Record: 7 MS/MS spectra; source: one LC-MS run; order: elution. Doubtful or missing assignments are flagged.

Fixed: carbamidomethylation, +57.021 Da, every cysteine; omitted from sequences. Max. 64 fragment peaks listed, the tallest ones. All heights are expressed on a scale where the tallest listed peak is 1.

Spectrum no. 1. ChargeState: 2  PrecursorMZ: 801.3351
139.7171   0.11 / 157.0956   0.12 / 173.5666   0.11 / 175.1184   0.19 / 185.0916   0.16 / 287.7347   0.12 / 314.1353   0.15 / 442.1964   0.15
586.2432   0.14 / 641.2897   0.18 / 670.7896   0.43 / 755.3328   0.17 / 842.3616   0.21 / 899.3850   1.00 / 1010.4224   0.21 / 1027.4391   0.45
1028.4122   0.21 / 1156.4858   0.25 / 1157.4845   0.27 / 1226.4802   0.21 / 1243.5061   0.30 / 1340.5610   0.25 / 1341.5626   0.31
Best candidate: SSSPSEQGSNSTYDR [very strong]
Precursor mass error: -2.8 ppm
Peak labels: {"SP-CO internal": 157.0956, "y1": 175.1184, "SP internal": 185.0916, "PSE internal": 314.1353, "PSEQGS internal": 586.2432, "y5": 641.2897, "y12^2+": 670.7896, "y6": 755.3328, "y7": 842.3616, "y8": 899.3850, "y9-NH3": 1010.4224, "y9": 1027.4391, "y10": 1156.4858, "y10 M+1": 1157.4845, "y11-NH3": 1226.4802, "y11": 1243.5061, "y12": 1340.5610, "y12 M+1": 1341.5626}

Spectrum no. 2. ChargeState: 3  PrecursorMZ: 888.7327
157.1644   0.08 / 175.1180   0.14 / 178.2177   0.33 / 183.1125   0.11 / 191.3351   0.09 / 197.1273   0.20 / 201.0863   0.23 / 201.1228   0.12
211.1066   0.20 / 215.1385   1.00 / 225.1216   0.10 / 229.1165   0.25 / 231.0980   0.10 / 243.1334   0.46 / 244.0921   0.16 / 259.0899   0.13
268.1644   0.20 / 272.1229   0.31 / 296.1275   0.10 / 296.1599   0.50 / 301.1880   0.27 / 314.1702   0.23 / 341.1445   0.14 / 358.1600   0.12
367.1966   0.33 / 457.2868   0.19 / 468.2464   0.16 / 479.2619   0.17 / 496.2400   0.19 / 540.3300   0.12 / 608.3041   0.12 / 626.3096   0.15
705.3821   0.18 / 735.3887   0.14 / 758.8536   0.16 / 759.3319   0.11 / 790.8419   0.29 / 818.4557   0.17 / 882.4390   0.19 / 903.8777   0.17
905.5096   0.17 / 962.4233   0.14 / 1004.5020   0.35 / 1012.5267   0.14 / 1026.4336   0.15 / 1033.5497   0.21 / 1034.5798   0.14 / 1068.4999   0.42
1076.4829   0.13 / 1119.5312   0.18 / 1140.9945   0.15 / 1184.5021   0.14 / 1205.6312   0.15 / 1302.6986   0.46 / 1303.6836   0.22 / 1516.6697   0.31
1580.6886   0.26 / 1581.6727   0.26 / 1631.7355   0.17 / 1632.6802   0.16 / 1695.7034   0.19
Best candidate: ELAAEVEVQDGPNEDGEM[Oxidation]FMRPGK [moderate]; ELAAEVEVQDGPNEDGEMFM[Oxidation]RPGK [very weak]
Peak labels, taking the likeliest candidate: {"a2": 215.1385, "b2-H2O": 225.1216, "b2": 243.1334, "AAE internal": 272.1229, "b3-H2O": 296.1599, "y3": 301.1880, "b3": 314.1702, "PNE internal": 341.1445, "EVE internal": 358.1600, "b4-H2O": 367.1966, "y4": 457.2868, "b5-H2O": 496.2400, "y6": 735.3887, "y14^2+": 790.8419, "y7": 882.4390, "y16-NH3^2+": 903.8777, "y9-CH4SO": 1004.5020, "y18^2+": 1026.4336, "y9": 1068.4999, "y14": 1580.6886, "y15": 1695.7034}

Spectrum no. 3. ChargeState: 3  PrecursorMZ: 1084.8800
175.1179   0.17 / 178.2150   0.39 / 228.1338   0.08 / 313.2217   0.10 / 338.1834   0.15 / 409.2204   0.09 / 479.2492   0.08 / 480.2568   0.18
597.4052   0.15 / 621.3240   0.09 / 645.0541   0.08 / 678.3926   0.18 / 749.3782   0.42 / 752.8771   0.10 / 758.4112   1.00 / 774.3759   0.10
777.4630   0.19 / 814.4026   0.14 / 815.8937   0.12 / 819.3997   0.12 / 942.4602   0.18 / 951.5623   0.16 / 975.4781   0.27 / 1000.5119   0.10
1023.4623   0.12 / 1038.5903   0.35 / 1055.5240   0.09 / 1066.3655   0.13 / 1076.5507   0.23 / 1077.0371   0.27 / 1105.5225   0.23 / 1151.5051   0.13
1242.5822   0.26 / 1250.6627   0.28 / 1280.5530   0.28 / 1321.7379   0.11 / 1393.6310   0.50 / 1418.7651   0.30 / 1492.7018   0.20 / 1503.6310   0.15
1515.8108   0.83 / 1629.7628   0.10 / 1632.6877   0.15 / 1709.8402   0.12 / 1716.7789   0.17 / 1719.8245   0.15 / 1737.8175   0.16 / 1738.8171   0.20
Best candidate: HRGQAAQPEPSTGFTATPPAPDSPQEPLVLR [strong]
Precursor mass error: -4.4 ppm
Peak labels: {"y1": 175.1179, "b4": 479.2492, "y5": 597.4052, "b6": 621.3240, "b7": 749.3782, "y14^2+": 758.4112, "b15-H2O^2+": 774.3759, "y8": 951.5623, "b9": 975.4781, "y9": 1038.5903, "b12-H2O": 1242.5822, "y11": 1250.6627, "y13": 1418.7651, "y14": 1515.8108, "a17": 1709.8402, "b17-H2O": 1719.8245, "b17": 1737.8175, "b17 M+1": 1738.8171}
Further peaks fit a co-eluting peptide: AVGLISHVLEQNQEGDAAYR, 2+, precursor 1085.55. Ions: b3 228.1338, y2 338.1834, y3 409.2204, y4 480.2568, b7 678.3926, b8 777.4630, y10 1151.5051, y11 1280.5530, y12 1393.6310, y13 1492.7018, y14 1629.7628, y15 1716.7789

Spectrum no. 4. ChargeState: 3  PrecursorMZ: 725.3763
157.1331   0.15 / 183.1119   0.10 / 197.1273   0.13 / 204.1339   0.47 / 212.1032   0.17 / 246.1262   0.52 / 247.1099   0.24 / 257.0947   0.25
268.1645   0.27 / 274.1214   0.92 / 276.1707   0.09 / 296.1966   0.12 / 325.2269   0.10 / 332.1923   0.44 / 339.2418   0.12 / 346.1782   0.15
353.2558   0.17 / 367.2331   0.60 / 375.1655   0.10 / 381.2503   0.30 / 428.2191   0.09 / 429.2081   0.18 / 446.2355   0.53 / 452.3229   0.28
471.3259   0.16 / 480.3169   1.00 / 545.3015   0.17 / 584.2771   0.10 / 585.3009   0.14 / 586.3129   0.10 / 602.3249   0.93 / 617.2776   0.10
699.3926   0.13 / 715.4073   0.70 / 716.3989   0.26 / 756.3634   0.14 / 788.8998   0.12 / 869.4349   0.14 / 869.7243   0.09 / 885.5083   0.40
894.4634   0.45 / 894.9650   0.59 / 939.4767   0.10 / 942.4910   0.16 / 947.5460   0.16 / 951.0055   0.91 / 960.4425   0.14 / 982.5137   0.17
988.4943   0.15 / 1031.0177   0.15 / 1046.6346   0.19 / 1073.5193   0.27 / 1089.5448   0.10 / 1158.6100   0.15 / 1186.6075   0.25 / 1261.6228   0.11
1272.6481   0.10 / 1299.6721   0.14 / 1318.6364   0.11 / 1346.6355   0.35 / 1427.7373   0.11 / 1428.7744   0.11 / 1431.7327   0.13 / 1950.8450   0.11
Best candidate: LCLGVRPGECFGLLGVNGAGK [very strong]
Precursor mass error: -3.0 ppm
Peak labels: {"y2": 204.1339, "a2": 246.1262, "b2": 274.1214, "y4": 332.1923, "y5-NH3": 429.2081, "y5": 446.2355, "y6": 545.3015, "y7-NH3": 585.3009, "y7": 602.3249, "b6": 699.3926, "y8": 715.4073, "y10": 885.5083, "y18^2+": 894.4634, "y18^2+ M+1": 894.9650, "y19-NH3^2+": 942.4910, "y19^2+": 951.0055, "b9": 982.5137, "y20^2+": 1031.0177, "a12": 1318.6364, "b12": 1346.6355}

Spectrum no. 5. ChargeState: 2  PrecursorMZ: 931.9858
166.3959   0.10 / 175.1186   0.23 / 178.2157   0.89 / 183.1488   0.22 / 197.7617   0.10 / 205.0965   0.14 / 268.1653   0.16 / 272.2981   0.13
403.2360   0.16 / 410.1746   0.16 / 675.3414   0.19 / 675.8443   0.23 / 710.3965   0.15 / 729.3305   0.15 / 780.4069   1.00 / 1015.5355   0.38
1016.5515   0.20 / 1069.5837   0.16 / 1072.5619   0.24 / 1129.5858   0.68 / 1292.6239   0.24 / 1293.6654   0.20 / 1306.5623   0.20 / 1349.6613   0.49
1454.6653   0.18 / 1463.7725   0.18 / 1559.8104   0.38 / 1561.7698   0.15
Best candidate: FGVPLGYGGPHAAFFAVR [strong]
Precursor mass error: -3.1 ppm
Peak labels: {"y1": 175.1186, "b2": 205.0965, "PLG internal": 268.1653, "y13^2+": 675.3414, "y13^2+ M+1": 675.8443, "y6": 710.3965, "y15^2+": 780.4069, "y9": 1015.5355, "y10": 1072.5619, "y11": 1129.5858, "y13": 1349.6613, "y15": 1559.8104}

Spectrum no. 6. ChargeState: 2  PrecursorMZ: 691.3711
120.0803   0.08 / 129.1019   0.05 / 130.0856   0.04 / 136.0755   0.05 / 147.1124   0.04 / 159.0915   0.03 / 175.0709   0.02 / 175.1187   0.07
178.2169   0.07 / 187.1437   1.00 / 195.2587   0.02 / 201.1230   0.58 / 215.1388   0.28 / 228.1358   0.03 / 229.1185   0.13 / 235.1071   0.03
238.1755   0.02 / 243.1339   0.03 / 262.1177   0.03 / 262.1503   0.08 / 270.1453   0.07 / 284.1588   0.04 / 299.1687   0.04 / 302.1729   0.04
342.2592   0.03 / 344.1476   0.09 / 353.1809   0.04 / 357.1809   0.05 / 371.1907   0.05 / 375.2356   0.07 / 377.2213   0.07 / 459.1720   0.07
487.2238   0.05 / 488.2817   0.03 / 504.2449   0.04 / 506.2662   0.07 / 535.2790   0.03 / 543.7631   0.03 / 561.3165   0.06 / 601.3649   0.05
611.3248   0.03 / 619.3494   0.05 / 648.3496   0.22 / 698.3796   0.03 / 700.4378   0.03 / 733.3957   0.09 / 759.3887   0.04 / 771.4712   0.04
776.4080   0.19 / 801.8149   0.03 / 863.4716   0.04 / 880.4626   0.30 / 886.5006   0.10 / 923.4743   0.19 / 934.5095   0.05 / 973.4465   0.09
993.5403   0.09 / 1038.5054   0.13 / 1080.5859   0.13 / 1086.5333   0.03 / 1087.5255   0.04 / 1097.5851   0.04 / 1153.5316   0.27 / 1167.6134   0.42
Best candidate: TLSSIFNIEMVK [very strong]
Precursor mass error: -3.4 ppm
Peak labels: {"immonium F": 120.0803, "y1-H2O": 129.1019, "y1-NH3": 130.0856, "y1": 147.1124, "SS internal": 175.0709, "a2": 187.1437, "LS internal": 201.1230, "b2": 215.1388, "NI internal": 228.1358, "IE internal": 243.1339, "FN internal": 262.1177, "b3-H2O": 284.1588, "b3": 302.1729, "NIE internal": 357.1809, "b4-H2O": 371.1907, "y3": 377.2213, "FNIE internal": 504.2449, "y4": 506.2662, "y5": 619.3494, "y6": 733.3957, "y7": 880.4626, "y8": 993.5403, "y9": 1080.5859, "y10": 1167.6134}
Further peaks fit a co-eluting peptide: DLDDFQSWLSR, 2+, precursor 691.32. Ions: y1 175.1187, b2 229.1185, y2 262.1503, b3 344.1476, y3 375.2356, b4 459.1720, y4 561.3165, y5 648.3496, y6 776.4080, y7 923.4743, y8 1038.5054, y9 1153.5316

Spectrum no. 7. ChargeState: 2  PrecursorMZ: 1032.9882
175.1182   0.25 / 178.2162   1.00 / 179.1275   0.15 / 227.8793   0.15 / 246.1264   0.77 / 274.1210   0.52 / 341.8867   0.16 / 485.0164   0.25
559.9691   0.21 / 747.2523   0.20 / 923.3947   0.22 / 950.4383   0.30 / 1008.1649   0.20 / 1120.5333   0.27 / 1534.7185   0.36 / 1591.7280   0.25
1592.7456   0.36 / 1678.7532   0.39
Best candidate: CLLSGPTSEGLMTWELDR [strong]
Precursor mass error: -1.8 ppm
Peak labels: {"y1": 175.1182, "a2": 246.1264, "b2": 274.1210, "y7": 950.4383, "y9": 1120.5333, "y13": 1534.7185, "y14": 1591.7280, "y15": 1678.7532}

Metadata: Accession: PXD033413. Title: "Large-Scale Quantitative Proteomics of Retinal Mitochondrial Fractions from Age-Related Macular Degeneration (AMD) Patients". The analysed material came from Homo sapiens. Sample details: material: retinal pigment epithelium, organelle-enriched fraction; clinical group: early AMD (Minnesota Grading System stage 2). Protease: trypsin. Instrument used: Orbitrap Fusion Lumos.